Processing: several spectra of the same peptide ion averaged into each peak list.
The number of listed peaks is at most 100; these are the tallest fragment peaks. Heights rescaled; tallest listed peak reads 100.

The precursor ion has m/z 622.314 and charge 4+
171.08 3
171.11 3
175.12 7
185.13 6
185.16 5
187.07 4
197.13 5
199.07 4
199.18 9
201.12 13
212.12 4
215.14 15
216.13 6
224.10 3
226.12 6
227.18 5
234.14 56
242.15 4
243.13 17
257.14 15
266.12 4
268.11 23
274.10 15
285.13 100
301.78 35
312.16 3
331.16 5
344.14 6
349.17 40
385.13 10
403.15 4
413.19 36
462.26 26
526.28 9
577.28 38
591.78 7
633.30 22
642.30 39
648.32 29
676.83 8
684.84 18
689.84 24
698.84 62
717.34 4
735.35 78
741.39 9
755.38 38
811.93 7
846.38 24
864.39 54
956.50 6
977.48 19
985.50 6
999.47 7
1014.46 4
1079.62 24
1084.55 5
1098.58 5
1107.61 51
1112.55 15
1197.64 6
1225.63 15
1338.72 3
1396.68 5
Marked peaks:
234.14	y2 +SK
349.17	y3 +D
462.26	y4 +I
577.28	y5 +D
648.32	y6 +A
735.35	y7 +S
864.39	y8 +E
977.48	y9 +L
285.13	b2 +FH
413.19	b3 +Q
526.28	b4 +L
1014.46	b8
591.78	b10++ +PA
642.30	b11++ +T
1396.68	b12 +L
698.84	b12++
755.38	b13++ +L
811.93	b14++ +L
216.13	y2-H2O
331.16	y3-H2O
717.34	y7-H2O
846.38	y8-H2O
633.30	b11-H2O++
689.84	b12-H2O++
257.14	a2
187.07	internal AD
197.13	internal TL-H2O
199.18	internal LL-CO
215.14	internal TL
227.18	internal LL
242.15	internal QL
243.13	internal LE
266.12	internal HQ
274.10	internal SAD
344.14	internal DID
403.15	internal ESAD
Match: FHQLC(+57.02)GDRPATLLLESADIDSK
Confidence: almost certain, 99%
PTMs: carbamidomethylation on C5; Elemental formula: C107H172N30O36S; Calculated mass: 2485.2271 Da; Intensity explained: 73%; Cleavages seen: 15 of 21; Protein: Anthranilate synthase component 1 (trpE, P00895); Species: Escherichia coli

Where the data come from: The sample derives from Escherichia coli. Fragmentation = HCD.